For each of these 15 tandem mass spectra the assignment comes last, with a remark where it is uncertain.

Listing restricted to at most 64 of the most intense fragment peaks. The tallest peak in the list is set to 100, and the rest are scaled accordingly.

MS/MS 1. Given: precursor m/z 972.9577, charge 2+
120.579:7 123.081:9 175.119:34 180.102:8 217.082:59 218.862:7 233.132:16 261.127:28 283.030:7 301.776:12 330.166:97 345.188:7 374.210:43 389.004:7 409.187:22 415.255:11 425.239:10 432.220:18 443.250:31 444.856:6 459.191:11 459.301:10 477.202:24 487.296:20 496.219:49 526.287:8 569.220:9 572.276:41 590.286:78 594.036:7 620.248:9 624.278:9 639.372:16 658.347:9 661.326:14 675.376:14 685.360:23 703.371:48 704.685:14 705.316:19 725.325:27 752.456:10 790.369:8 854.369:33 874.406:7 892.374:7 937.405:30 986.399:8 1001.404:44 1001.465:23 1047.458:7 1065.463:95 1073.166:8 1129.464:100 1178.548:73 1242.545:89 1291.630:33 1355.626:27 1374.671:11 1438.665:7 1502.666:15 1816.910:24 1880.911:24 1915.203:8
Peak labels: 1129.464 (y9), 330.166 (b3), 1242.545 (y10), 590.286 (b5), 217.082 (b2), 703.371 (b6), 1001.404 (y8), 374.210 (internal-LLM[Oxidation]), 572.276 (b5-H2O), 175.119 (y1), 443.250 (b4), 261.127 (internal-LM[Oxidation]), 1355.626 (y11), 685.360 (b6-H2O), 487.296 (internal-LLM[Oxidation]I), 639.372 (b6-CH4SO), 233.132 (internal-LM[Oxidation]-CO), 1502.666 (y12), 675.376 (a6), 415.255 (a4), 752.456 (b7-CH4SO), 425.239 (b4-H2O), 526.287 (b5-CH4SO), 1438.665 (y12-CH4SO)
Best candidate: SELLM[Oxidation]IIQM[Dioxidation]ETQSSMR - possible; alternatively SELLM[Oxidation]IIQMETQSSM[Dioxidation]R - unlikely
Same sequence; the site is what is uncertain.

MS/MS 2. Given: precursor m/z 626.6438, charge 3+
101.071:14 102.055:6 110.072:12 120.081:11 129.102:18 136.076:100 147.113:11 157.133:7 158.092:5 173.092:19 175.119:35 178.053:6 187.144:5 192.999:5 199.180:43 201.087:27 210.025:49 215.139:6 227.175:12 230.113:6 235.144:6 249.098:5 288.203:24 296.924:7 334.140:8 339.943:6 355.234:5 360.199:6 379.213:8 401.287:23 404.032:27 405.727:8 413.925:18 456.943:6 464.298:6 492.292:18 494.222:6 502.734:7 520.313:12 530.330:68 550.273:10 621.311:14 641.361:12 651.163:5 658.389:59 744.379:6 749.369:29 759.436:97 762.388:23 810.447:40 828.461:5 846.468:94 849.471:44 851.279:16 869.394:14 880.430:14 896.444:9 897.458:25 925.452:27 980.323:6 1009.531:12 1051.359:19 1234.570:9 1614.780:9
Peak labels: 136.076 (immonium Y), 759.436 (y6), 846.468 (y7), 530.330 (y4), 658.389 (y5), 199.180 (a2), 175.119 (y1), 288.203 (y2), 401.287 (y3), 869.394 (b7), 101.071 (immonium Q), 110.072 (immonium H), 641.361 (y5-NH3), 1009.531 (y8), 227.175 (b2), 102.055 (immonium E), 230.113 (internal-TQ), 158.092 (y1-NH3), 828.461 (y7-H2O), 355.234 (b3)
Best candidate: IIQH[Oxidation]C[Carbamidomethyl]SNYSTQELLR - possible

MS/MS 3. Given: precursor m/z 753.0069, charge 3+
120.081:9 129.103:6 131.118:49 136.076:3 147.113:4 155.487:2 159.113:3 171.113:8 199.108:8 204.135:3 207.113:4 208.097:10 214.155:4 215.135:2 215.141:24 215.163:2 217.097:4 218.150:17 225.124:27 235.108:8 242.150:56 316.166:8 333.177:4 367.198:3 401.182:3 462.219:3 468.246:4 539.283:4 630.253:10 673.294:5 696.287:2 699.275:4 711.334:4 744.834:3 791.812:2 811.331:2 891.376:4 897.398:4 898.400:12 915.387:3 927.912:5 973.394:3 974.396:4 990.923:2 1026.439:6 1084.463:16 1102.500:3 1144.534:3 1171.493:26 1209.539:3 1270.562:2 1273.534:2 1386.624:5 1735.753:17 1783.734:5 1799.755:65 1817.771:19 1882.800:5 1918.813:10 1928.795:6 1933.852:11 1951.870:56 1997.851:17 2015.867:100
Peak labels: 2015.867 (y17), 1799.755 (y15-H2O), 1951.870 (y17-CH4SO), 242.150 (b2), 225.124 (b2-NH3), 1817.771 (y15), 218.150 (y2), 1997.851 (y17-H2O), 1084.463 (y9-NH3), 898.400 (b15²⁺), 630.253 (internal-PTW[Oxidation]ND), 1918.813 (y16), 171.113 (internal-LG), 199.108 (internal-PT), 129.103 (y1-H2O), 1386.624 (y12), 147.113 (y1), 974.396 (y8 iso1), 214.155 (a2), 333.177 (y3), 1209.539 (y11-CH4SO), 973.394 (y8), 462.219 (y4), 136.076 (immonium Y), 401.182 (internal-PTW[Oxidation]), 1273.534 (y11), 696.287 (y6)
Best candidate: LQPTW[Oxidation]NDLGDKYNSM[Oxidation]EDAK - likely

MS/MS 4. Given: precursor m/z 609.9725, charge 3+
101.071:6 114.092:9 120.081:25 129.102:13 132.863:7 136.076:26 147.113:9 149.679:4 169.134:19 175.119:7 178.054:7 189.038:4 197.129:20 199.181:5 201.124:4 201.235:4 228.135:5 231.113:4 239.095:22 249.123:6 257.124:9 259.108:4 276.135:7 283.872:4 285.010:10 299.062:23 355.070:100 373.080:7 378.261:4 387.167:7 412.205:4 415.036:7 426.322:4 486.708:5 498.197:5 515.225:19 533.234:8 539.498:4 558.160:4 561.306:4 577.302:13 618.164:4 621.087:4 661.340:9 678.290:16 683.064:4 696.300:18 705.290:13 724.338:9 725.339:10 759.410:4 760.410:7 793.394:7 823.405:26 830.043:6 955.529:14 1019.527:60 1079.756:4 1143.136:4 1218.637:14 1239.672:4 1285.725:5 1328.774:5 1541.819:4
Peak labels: 1019.527 (y9), 823.405 (y7), 136.076 (immonium Y), 120.081 (immonium F), 515.225 (b4-H2O), 696.300 (b5), 678.290 (b5-H2O), 955.529 (y9-CH4SO), 129.102 (y1-H2O), 147.113 (y1), 724.338 (y6), 533.234 (b4), 387.167 (b3-H2O), 101.071 (immonium Q), 249.123 (a2), 259.108 (b2-H2O), 412.205 (y7²⁺), 759.410 (y7-CH4SO), 561.306 (y5)
Best candidate: EFQQYLPVVM[Dioxidation]GPLM[Oxidation]K - probable

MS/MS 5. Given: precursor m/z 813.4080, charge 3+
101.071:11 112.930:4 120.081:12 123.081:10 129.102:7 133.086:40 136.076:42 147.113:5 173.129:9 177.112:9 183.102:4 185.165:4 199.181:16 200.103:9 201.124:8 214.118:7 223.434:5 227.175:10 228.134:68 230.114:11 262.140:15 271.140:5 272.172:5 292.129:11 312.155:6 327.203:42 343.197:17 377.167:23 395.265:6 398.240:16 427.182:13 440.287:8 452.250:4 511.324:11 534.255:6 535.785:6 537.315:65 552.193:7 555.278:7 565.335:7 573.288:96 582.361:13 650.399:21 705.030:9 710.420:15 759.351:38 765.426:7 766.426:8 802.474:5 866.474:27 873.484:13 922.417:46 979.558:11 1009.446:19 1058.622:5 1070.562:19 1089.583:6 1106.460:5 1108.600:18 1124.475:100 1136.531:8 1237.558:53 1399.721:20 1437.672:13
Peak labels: 1124.475 (y10), 573.288 (y5), 228.134 (b2), 1237.558 (y11), 922.417 (y8), 136.076 (immonium Y), 327.203 (b3), 759.351 (y7), 377.167 (y3), 1009.446 (y9), 1070.562 (b10-H2O), 398.240 (internal-NVLA), 199.181 (internal-LL-CO), 262.140 (y2), 710.420 (b7), 582.361 (b6), 1437.672 (y13), 873.484 (b8), 427.182 (internal-PVDD), 101.071 (immonium Q), 511.324 (b5), 292.129 (internal-QY), 227.175 (internal-LL), 173.129 (internal-SL-CO), 200.103 (internal-AQ), 440.287 (b4), 201.124 (internal-SL), 129.102 (y1-H2O), 565.335 (b6-NH3), 214.118 (internal-NV), 555.278 (y5-H2O), 312.155 (internal-PVD), 147.113 (y1), 271.140 (internal-AAQ), 1106.460 (y10-H2O)
Best candidate: INVLAAQYQSLLN[Deamidated]SYGEPVDDK - confident

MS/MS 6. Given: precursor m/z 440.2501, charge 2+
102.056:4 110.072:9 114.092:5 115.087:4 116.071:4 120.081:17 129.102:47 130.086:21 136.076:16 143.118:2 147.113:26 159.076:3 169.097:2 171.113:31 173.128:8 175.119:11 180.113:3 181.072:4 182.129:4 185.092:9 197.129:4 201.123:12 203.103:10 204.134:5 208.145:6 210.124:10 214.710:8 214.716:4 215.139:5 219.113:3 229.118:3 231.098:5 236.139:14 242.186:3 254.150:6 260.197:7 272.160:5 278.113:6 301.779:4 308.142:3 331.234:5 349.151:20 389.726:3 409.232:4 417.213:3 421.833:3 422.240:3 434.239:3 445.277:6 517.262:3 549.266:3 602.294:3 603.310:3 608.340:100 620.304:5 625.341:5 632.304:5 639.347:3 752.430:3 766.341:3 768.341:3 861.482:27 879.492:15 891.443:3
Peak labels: 608.340 (y5), 129.102 (y1-H2O), 147.113 (y1), 130.086 (y1-NH3), 349.151 (internal-YNA), 136.076 (immonium Y), 879.492 (prec), 260.197 (y2), 445.277 (y4), 254.150 (b2-H2O), 331.234 (y3), 272.160 (b2), 620.304 (b5), 116.071 (a1), 549.266 (b4), 417.213 (b3-H2O), 242.186 (y2-H2O), 602.294 (b5-H2O)
Best candidate: [Acetyl]-TKYNALK - probable

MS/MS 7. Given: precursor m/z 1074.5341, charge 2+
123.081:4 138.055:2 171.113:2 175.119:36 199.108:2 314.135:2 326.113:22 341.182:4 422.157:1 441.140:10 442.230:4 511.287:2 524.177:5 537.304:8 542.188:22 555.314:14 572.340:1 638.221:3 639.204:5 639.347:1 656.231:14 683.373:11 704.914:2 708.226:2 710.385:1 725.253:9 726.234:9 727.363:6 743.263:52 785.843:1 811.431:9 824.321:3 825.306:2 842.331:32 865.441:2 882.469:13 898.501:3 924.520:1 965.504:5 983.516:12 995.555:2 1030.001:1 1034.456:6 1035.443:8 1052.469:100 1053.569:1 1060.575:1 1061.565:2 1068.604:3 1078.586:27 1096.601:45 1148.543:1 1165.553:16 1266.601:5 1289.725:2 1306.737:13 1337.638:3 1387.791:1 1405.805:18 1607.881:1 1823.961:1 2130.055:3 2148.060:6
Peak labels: 1052.469 (y9), 743.263 (y6), 1096.601 (b10), 175.119 (y1), 842.331 (y7), 1078.586 (b10-H2O), 542.188 (y4), 326.113 (y2), 1405.805 (b13), 1165.553 (y10), 555.314 (b5), 656.231 (y5), 882.469 (b8), 1306.737 (b12), 983.516 (b9), 683.373 (b6), 441.140 (y3), 726.234 (y6-NH3), 811.431 (b7), 725.253 (y6-H2O), 1035.443 (y9-NH3), 537.304 (b5-H2O), 2148.060 (prec), 1034.456 (y9-H2O), 965.504 (b9-H2O), 639.204 (y5-NH3), 1266.601 (y11), 524.177 (y4-H2O), 442.230 (b4), 341.182 (internal-PDK), 1068.604 (a10), 824.321 (y7-H2O), 1337.638 (y12), 638.221 (y5-H2O), 314.135 (b3), 825.306 (y7-NH3), 865.441 (b8-NH3), 171.113 (a2), 511.287 (internal-PIVSN), 199.108 (b2), 1387.791 (b13-H2O), 710.385 (internal-PDKLQQ)
Best candidate: TPDKLQQATLPIVSNTDC[Trioxidation]R - probable

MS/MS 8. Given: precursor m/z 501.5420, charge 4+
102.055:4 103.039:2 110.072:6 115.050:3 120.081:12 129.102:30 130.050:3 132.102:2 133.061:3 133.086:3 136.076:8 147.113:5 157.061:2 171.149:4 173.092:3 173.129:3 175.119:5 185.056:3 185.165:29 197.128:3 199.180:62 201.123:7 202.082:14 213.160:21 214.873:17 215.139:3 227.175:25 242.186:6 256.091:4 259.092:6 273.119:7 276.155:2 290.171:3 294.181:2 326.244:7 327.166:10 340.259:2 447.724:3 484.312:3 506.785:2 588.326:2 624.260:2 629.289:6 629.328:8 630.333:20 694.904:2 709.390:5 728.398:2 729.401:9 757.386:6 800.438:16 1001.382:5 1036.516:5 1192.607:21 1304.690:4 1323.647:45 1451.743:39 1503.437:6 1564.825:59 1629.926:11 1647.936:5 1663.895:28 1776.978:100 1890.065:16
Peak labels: none made
Best candidate: none found

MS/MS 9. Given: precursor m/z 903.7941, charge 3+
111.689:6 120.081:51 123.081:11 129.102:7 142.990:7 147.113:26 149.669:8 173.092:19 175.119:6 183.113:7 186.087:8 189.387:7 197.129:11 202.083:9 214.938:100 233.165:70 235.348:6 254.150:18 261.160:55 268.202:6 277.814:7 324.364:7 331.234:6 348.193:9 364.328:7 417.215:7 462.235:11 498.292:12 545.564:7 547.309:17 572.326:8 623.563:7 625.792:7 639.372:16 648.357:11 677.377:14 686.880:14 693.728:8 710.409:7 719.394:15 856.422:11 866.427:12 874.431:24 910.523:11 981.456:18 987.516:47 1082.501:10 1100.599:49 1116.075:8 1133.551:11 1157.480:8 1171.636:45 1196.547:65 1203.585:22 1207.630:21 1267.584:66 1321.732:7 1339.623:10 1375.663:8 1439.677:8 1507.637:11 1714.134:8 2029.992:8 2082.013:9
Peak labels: 233.165 (a2), 1267.584 (y12), 1196.547 (y11), 261.160 (b2), 120.081 (immonium F), 1100.599 (b10), 987.516 (b9), 1171.636 (b11), 147.113 (y1), 874.431 (b8), 1203.585 (y12-CH4SO), 173.092 (internal-TA), 981.456 (y9), 547.309 (y5), 639.372 (internal-PN[Deamidated]SIIL), 719.394 (y7), 866.427 (y8), 648.357 (y6), 462.235 (b4), 856.422 (b8-H2O), 1082.501 (y10), 348.193 (b3), 202.083 (internal-SN), 186.087 (internal-AN), 1375.663 (y14-CH4SO), 1439.677 (y14), 129.102 (y1-H2O), 331.234 (y3)
Best candidate: FISNPN[Deamidated]SIILAVTAANTDM[Oxidation]ATSEALK - probable

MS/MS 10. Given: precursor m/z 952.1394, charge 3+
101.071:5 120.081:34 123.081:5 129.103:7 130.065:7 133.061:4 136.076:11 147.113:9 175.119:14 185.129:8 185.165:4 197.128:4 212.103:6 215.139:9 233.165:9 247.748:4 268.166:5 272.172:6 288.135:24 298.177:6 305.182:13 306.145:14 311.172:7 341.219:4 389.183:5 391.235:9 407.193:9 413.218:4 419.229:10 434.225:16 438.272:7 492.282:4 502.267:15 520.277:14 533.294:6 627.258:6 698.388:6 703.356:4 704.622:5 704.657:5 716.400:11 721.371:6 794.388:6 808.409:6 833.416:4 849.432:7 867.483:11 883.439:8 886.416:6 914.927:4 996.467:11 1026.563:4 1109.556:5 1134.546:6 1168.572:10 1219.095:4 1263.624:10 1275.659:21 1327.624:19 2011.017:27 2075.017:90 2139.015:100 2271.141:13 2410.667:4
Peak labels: 2139.015 (y21), 2075.017 (y21-CH4SO), 120.081 (immonium F), 288.135 (b3-H2O), 434.225 (y4), 502.267 (b5-H2O), 306.145 (b3), 520.277 (b5), 305.182 (y3), 2271.141 (y23-CH4SO), 996.467 (y9), 716.400 (b7), 419.229 (b4), 391.235 (a4), 147.113 (y1), 215.139 (internal-IT), 129.103 (y1-H2O), 849.432 (y8), 311.172 (internal-VPGG), 533.294 (y5), 721.371 (y7), 698.388 (b7-H2O), 886.416 (y16²⁺), 298.177 (internal-TPV), 212.103 (internal-PGG), 1109.556 (y10), 101.071 (immonium Q), 389.183 (internal-LM[Oxidation]Q), 197.128 (internal-PV), 703.356 (y7-H2O), 492.282 (a5), 914.927 (y17²⁺), 1026.563 (b11)
Best candidate: ASFITPVPGGVGPMTVAM[Dioxidation]LM[Oxidation]QSTVESAK - possible; alternatively ASFITPVPGGVGPM[Dioxidation]TVAMLM[Oxidation]QSTVESAK - unlikely
Same sequence; the site is what is uncertain.

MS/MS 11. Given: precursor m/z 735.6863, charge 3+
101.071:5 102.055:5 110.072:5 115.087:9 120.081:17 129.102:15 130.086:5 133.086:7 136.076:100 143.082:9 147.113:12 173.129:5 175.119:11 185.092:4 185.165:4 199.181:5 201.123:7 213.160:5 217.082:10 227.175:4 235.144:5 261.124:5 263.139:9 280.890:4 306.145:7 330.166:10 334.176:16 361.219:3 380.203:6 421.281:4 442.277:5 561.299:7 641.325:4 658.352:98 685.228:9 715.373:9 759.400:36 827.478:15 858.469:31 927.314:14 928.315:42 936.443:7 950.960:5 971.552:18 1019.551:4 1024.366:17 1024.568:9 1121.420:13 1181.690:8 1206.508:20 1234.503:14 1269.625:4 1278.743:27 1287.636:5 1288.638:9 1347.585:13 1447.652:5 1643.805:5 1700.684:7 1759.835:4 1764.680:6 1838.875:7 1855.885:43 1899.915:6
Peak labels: 136.076 (immonium Y), 658.352 (y6), 759.400 (y7), 858.469 (y8), 1278.743 (y12), 1206.508 (a11), 971.552 (y9), 1024.366 (b9), 129.102 (y1-H2O), 927.314 (b8), 1234.503 (b11), 1347.585 (b12), 1121.420 (b10), 147.113 (y1), 115.087 (a2), 143.082 (b2), 1181.690 (y11), 201.123 (y2-NH3), 306.145 (b3), 561.299 (y5), 380.203 (y7²⁺), 1899.915 (y17), 199.181 (internal-LL-CO), 130.086 (y1-NH3), 101.071 (immonium Q), 213.160 (internal-LV), 261.124 (internal-YP), 641.325 (y6-NH3), 421.281 (internal-PPLL), 185.165 (internal-LV-CO), 185.092 (internal-PS), 227.175 (internal-LL)
Best candidate: AAYPDLENPPLLVTPSQQAK and an iron(III) ion in place of three protons (+52.911 Da), position not fixed by the fragments - probable

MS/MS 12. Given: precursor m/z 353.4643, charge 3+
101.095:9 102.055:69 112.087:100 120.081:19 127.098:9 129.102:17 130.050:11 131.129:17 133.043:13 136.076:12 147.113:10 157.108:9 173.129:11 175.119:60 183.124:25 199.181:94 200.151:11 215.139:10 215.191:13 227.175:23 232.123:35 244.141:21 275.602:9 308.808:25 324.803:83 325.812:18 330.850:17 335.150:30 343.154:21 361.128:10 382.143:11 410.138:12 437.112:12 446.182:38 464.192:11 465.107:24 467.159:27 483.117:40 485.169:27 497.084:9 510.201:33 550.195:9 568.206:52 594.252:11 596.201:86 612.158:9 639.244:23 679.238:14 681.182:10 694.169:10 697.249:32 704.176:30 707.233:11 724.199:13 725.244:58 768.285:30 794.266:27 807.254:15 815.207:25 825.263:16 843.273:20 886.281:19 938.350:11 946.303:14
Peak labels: 112.087 (immonium R-NH3), 199.181 (a2), 102.055 (immonium E), 175.119 (y1), 446.182 (y3-H2O), 335.150 (y2), 227.175 (b2), 133.043 (immonium C(cam)), 464.192 (y3), 157.108 (y1-H2O)
Best candidate: LLEGEEC[Carbamidomethyl]R and an iron(III) ion in place of three protons (+52.911 Da), position not fixed by the fragments - possible

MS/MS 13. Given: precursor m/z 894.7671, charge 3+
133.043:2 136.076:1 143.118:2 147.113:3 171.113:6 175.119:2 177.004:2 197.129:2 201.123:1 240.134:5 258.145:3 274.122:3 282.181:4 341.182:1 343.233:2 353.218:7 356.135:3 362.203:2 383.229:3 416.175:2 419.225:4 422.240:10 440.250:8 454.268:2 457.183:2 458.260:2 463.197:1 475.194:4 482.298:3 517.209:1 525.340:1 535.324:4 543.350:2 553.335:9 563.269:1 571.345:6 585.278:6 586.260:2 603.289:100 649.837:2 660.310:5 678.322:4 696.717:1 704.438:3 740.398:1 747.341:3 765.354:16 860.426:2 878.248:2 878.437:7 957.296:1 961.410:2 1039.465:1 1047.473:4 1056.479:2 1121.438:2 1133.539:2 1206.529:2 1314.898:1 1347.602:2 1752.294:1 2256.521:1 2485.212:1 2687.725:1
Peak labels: 603.289 (y5-H2O), 765.354 (y7), 553.335 (b6-H2O), 440.250 (b5-H2O), 353.218 (b4-H2O), 878.437 (y8), 171.113 (b2), 571.345 (b6), 240.134 (b3-H2O), 660.310 (y6-H2O), 1047.473 (y20-H2O²⁺), 475.194 (internal-W[Oxidation]GNT), 419.225 (y4), 678.322 (y6), 747.341 (y7-H2O), 258.145 (b3), 274.122 (internal-C[Carbamidomethyl]L), 147.113 (y1), 458.260 (b5), 860.426 (y8-H2O), 1056.479 (y20²⁺), 1133.539 (y10-H2O), 143.118 (a2), 543.350 (a6), 362.203 (y3), 133.043 (immonium C(cam)), 517.209 (internal-PTSC[Carbamidomethyl]A), 201.123 (internal-SI)
Best candidate: VASISLPTSC[Carbamidomethyl]ASAGTQC[Carbamidomethyl]LISGW[Oxidation]GNTK - possible

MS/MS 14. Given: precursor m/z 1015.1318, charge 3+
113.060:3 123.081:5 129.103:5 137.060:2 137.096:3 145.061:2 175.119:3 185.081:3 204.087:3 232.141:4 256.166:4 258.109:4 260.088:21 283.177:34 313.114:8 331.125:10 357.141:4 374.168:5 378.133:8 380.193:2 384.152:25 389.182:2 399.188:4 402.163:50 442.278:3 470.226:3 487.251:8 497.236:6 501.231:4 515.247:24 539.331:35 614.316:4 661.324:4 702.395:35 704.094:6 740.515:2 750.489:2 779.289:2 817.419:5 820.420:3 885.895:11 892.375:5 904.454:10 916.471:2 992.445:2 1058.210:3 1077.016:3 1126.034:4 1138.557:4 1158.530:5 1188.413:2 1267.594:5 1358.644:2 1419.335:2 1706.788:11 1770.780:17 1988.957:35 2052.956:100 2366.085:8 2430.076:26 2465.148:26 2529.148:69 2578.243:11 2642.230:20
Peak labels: 2052.956 (y18), 2529.148 (y22), 402.163 (b5), 1988.957 (y18-CH4SO), 539.331 (y5), 702.395 (y6), 283.177 (internal-PGK), 2465.148 (y22-CH4SO), 2430.076 (y21), 384.152 (b5-H2O), 515.247 (b6), 260.088 (b3), 2642.230 (y23), 1770.780 (y15), 1706.788 (y15-CH4SO), 885.895 (y15²⁺), 2578.243 (y23-CH4SO), 331.125 (b4), 904.454 (y8), 487.251 (a6), 2366.085 (y21-CH4SO), 313.114 (b4-H2O), 378.133 (internal-VDM[Dioxidation]), 497.236 (b6-H2O), 892.375 (b9), 1267.594 (y11), 817.419 (y7), 374.168 (a5), 232.141 (y2), 1138.557 (y10), 258.109 (internal-DAA), 614.316 (b7), 256.166 (internal-AAI), 175.119 (y1), 442.278 (y4), 145.061 (b2)
Best candidate: SGDAAIVDM[Dioxidation]VPGKPM[Oxidation]C[Carbamidomethyl]VESFSDYPPLGR - probable

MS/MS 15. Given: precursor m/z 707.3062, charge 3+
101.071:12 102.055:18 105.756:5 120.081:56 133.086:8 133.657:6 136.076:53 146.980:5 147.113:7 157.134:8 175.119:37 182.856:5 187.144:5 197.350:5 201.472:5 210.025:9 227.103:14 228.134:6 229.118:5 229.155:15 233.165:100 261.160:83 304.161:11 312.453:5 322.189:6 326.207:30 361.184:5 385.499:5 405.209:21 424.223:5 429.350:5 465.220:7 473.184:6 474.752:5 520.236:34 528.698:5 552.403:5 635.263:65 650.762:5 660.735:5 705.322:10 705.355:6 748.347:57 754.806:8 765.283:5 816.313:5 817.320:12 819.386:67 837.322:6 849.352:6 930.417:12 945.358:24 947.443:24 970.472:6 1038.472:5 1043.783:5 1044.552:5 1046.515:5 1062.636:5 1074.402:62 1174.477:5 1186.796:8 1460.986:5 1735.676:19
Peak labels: 233.165 (a2), 261.160 (b2), 819.386 (y7), 635.263 (y5), 1074.402 (b8), 748.347 (y6), 120.081 (immonium F), 136.076 (immonium Y), 175.119 (y1), 520.236 (y4), 945.358 (b7), 947.443 (y8), 405.209 (y3), 102.055 (immonium E), 101.071 (immonium Q), 930.417 (y8-NH3), 304.161 (y2), 465.220 (y8-H2O²⁺), 228.134 (internal-VQ), 1046.515 (y9), 816.313 (b6), 229.118 (internal-EV), 424.223 (b3)
Best candidate: IFYPEIEEVQALDDTER with an iron(III) ion in place of three protons (+52.911 Da); the site is not settled - probable

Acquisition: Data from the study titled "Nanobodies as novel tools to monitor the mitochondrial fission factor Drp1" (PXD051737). The material is from Homo sapiens. Proteolytic enzyme: trypsin. The measurements were made on Q Exactive HF. Fragments with a clear isotope pattern were recalculated as singly charged ions.